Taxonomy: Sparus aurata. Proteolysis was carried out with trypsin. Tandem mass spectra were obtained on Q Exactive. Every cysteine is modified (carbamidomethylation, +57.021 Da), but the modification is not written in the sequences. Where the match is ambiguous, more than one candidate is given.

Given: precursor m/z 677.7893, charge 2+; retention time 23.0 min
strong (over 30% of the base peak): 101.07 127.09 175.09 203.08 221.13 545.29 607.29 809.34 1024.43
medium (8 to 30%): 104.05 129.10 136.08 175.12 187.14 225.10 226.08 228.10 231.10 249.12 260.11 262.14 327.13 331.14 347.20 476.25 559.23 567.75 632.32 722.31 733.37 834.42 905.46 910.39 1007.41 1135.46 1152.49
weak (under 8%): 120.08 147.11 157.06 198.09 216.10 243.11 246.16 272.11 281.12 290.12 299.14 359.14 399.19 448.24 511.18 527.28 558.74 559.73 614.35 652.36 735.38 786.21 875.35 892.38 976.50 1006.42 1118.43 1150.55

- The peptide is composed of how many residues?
  It contains 12 residues.

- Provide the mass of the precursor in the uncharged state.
  Neutral mass = 2 × (m/z − 1.00728) = 1353.564 Da.

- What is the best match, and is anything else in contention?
  AMQNTSDMETAR
Match confidence: 0.99
Close rivals: n/a

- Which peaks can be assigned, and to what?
  101.07 -> immonium Q | 104.05 -> immonium M | 175.09 -> a2 | 175.12 -> y1 | 198.09 -> internal NT-H2O | 203.08 -> b2 | 216.10 -> internal NT | 231.10 -> internal ET | 243.11 -> internal QN | 246.16 -> y2 | 260.11 -> internal MQ | 331.14 -> b3 | 347.20 -> y3 | 476.25 -> y4 | 567.75 -> y10-H2O^2 | 607.29 -> y5 | 722.31 -> y6 | 809.34 -> y7 | 892.38 -> y8-H2O | 910.39 -> y8 | 1006.42 -> y9-H2O | 1007.41 -> y9-NH3 | 1024.43 -> y9 | 1135.46 -> y10-NH3 | 1152.49 -> y10
Likely interfering peptide: AMSSAATTSPSVDK, 2+, precursor 676.82. Ions: 147.11 -> y1 | 262.14 -> y2 | 290.12 -> b3 | 448.24 -> y4 | 545.29 -> y5 | 632.32 -> y6 | 733.37 -> y7 | 834.42 -> y8 | 905.46 -> y9 | 976.50 -> y10 | 1150.55 -> y12